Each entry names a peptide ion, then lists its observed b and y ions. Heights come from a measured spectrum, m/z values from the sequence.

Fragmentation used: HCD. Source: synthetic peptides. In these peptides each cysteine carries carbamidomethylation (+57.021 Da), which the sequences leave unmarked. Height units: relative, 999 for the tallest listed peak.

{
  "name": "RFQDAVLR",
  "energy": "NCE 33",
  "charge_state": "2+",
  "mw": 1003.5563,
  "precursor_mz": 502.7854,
  "mz": [175.12, 288.20, 304.18, 309.65, 387.27, 432.24, 458.31, 547.26, 573.34, 618.30, 701.39, 717.37, 830.45, 848.46],
  "intensity": [939, 60, 50, 30, 20, 40, 999, 979, 140, 400, 190, 629, 420, 410],
  "ann": ["y1", "y2", "b2", "b5^2+", "y3", "b3", "y4", "b4", "y5", "b5", "y6", "b6", "b7", "y7"]
}

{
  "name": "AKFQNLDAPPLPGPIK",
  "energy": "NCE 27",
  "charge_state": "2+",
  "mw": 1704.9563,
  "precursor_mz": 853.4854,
  "mz": [147.11, 200.14, 347.21, 357.25, 414.27, 475.27, 511.32, 589.31, 624.41, 680.39, 702.39, 721.46, 753.92, 780.43, 817.42, 817.97, 818.51, 888.46, 889.55, 985.51, 1004.58, 1082.56, 1117.66, 1195.65, 1231.70, 1349.72, 1359.76, 1506.83, 1559.86],
  "intensity": [50, 160, 120, 80, 60, 100, 969, 50, 20, 20, 120, 90, 50, 20, 240, 90, 999, 280, 519, 20, 529, 10, 200, 390, 300, 40, 140, 160, 20],
  "ann": ["y1", "b2", "b3", "y3", "y4", "b4", "y5", "b5", "y6", "y13^2+", "b6", "y7", "y14^2+", "b15^2+", "b7", "y15^2+", "y8", "b8", "y9", "b9", "y10", "b10", "y11", "b11", "y12", "b13", "y13", "y14", "b15"]
}

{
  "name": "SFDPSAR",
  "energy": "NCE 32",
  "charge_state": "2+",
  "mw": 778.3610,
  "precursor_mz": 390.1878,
  "mz": [175.12, 215.62, 235.11, 246.16, 333.19, 350.13, 430.24, 545.27],
  "intensity": [90, 70, 100, 20, 50, 20, 999, 130],
  "ann": ["y1", "y4^2+", "b2", "y2", "y3", "b3", "y4", "y5"]
}

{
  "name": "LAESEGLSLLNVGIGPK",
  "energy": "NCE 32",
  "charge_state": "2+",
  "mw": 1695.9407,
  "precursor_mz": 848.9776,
  "mz": [147.11, 185.13, 244.17, 301.19, 314.17, 401.20, 414.27, 471.29, 530.25, 570.36, 587.27, 684.40, 700.35, 787.38, 797.49, 900.47, 910.57, 997.60, 1110.69, 1167.71, 1226.66, 1296.75, 1383.78, 1512.83, 1583.86],
  "intensity": [30, 420, 90, 400, 170, 80, 100, 430, 40, 190, 80, 400, 40, 20, 519, 20, 340, 999, 210, 609, 10, 170, 230, 40, 10],
  "ann": ["y1", "b2", "y2", "y3", "b3", "b4", "y4", "y5", "b5", "y6", "b6", "y7", "b7", "b8", "y8", "b9", "y9", "y10", "y11", "y12", "b12", "y13", "y14", "y15", "y16"]
}

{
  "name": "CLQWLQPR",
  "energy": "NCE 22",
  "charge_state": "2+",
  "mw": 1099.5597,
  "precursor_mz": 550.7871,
  "mz": [272.17, 274.12, 400.23, 402.18, 414.23, 470.77, 513.31, 588.26, 699.39, 701.34, 827.45, 829.40, 940.54],
  "intensity": [687, 583, 520, 562, 125, 21, 458, 229, 853, 270, 999, 208, 21],
  "ann": ["y2", "b2", "y3", "b3", "y6^2+", "y7^2+", "y4", "b4", "y5", "b5", "y6", "b6", "y7"]
}

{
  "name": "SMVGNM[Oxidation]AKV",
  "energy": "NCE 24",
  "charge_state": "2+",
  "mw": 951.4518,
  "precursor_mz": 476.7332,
  "mz": [118.09, 219.08, 246.18, 317.22, 318.15, 367.70, 418.19, 433.22, 464.25, 489.21, 578.30, 635.32, 707.29, 734.39, 835.38],
  "intensity": [20, 539, 30, 20, 110, 300, 40, 60, 20, 20, 50, 669, 30, 999, 20],
  "ann": ["y1", "b2", "y2", "y3", "b3", "y7^2+", "b8^2+", "y8^2+", "y4", "b5", "y5", "y6", "b7", "y7", "b8"]
}

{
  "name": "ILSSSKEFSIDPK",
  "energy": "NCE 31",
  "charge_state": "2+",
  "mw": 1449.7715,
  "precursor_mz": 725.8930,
  "mz": [147.11, 227.18, 244.17, 314.21, 359.19, 559.31, 569.29, 612.81, 616.37, 669.35, 706.38, 745.41, 835.42, 892.48, 979.51, 1050.55, 1092.59, 1137.58, 1207.62, 1224.61],
  "intensity": [80, 100, 999, 30, 30, 20, 30, 110, 20, 90, 30, 80, 50, 70, 30, 30, 20, 40, 270, 170],
  "ann": ["y1", "b2", "y2", "b3", "y3", "y5", "y10^2+", "y11^2+", "b6", "y12^2+", "y6", "b7", "y7", "b8", "b9", "y9", "b10", "y10", "b11", "y11"]
}

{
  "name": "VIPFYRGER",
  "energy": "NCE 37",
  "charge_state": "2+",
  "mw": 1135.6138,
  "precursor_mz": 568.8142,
  "mz": [175.12, 213.16, 304.16, 340.68, 361.18, 462.74, 517.28, 519.28, 680.35, 827.42, 924.47, 962.51],
  "intensity": [639, 60, 90, 30, 50, 999, 30, 160, 30, 40, 380, 60],
  "ann": ["y1", "b2", "y2", "y5^2+", "y3", "y7^2+", "y4", "y8^2+", "y5", "y6", "y7", "b8"]
}

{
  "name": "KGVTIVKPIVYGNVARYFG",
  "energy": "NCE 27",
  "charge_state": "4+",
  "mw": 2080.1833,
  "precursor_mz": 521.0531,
  "mz": [186.12, 223.11, 285.19, 307.16, 356.69, 386.17, 386.24, 400.26, 412.27, 413.71, 419.26, 468.82, 490.30, 499.32, 518.35, 542.27, 566.01, 598.39, 599.88, 613.31, 620.37, 628.39, 669.39, 685.41, 712.38, 726.49, 734.95, 826.42, 883.44, 930.05],
  "intensity": [40, 70, 20, 10, 60, 20, 40, 10, 10, 10, 20, 150, 20, 80, 509, 220, 160, 210, 140, 999, 260, 190, 40, 370, 170, 40, 30, 60, 60, 20],
  "ann": ["b2", "y2", "b3", "y5^2+", "y6^2+", "y3", "b4", "b11^3+", "b8^2+", "y7^2+", "b12^3+", "b9^2+", "b14^3+", "b5", "b10^2+", "y4", "b16^3+", "b6", "b11^2+", "y5", "b17^3+", "b12^2+", "b18^3+", "b13^2+", "y6", "b7", "b14^2+", "y7", "y8", "b17^2+"]
}

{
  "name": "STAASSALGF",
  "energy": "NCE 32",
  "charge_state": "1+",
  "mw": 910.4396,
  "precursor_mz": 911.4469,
  "mz": [166.09, 189.09, 223.11, 260.12, 331.16, 336.19, 418.19, 505.23, 576.26, 581.29, 689.35],
  "intensity": [119, 104, 239, 626, 999, 313, 462, 283, 418, 75, 149],
  "ann": ["y1", "b2", "y2", "b3", "b4", "y3", "b5", "b6", "b7", "y6", "b8"]
}

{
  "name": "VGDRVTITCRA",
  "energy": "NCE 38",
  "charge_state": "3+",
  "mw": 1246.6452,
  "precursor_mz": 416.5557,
  "mz": [157.10, 246.16, 254.12, 310.66, 406.19, 428.23, 488.77, 507.23, 527.29, 546.28, 574.80, 620.32, 628.34, 721.37, 820.43],
  "intensity": [50, 80, 20, 50, 230, 220, 370, 719, 60, 70, 999, 340, 150, 300, 170],
  "ann": ["b2", "y2", "y4^2+", "y5^2+", "y3", "b4", "y8^2+", "y4", "b5", "y9^2+", "y10^2+", "y5", "b6", "y6", "y7"]
}

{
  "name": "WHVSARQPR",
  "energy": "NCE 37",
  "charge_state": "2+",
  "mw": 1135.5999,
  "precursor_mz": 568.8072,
  "mz": [175.12, 272.17, 324.15, 400.23, 407.24, 423.21, 475.77, 510.25, 714.40, 737.38, 813.47],
  "intensity": [450, 197, 999, 113, 70, 267, 605, 42, 169, 56, 281],
  "ann": ["y1", "y2", "b2", "y3", "y7^2+", "b3", "y8^2+", "b4", "y6", "b6", "y7"]
}

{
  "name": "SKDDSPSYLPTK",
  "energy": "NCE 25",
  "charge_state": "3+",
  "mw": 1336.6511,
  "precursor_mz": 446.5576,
  "mz": [147.11, 173.11, 216.13, 229.65, 248.16, 267.11, 311.18, 315.64, 331.16, 345.21, 359.16, 403.23, 440.69, 446.19, 458.30, 533.22, 621.36, 630.27, 708.39, 717.30, 805.45, 880.37],
  "intensity": [110, 40, 60, 40, 80, 40, 40, 120, 30, 999, 60, 440, 30, 260, 320, 460, 410, 10, 390, 140, 70, 160],
  "ann": ["y1", "y3^2+", "b2", "y4^2+", "y2", "b5^2+", "y5^2+", "b6^2+", "b3", "y3", "b7^2+", "y7^2+", "b8^2+", "b4", "y4", "b5", "y5", "b6", "y6", "b7", "y7", "b8"]
}

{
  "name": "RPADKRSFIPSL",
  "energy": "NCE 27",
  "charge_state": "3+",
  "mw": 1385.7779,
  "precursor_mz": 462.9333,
  "mz": [132.10, 219.13, 316.19, 410.24, 440.23, 474.29, 479.76, 536.31, 584.83, 628.35],
  "intensity": [160, 30, 230, 30, 180, 30, 110, 999, 20, 579],
  "ann": ["y1", "y2", "y3", "y7^2+", "b4", "y8^2+", "b8^2+", "b9^2+", "b10^2+", "b11^2+"]
}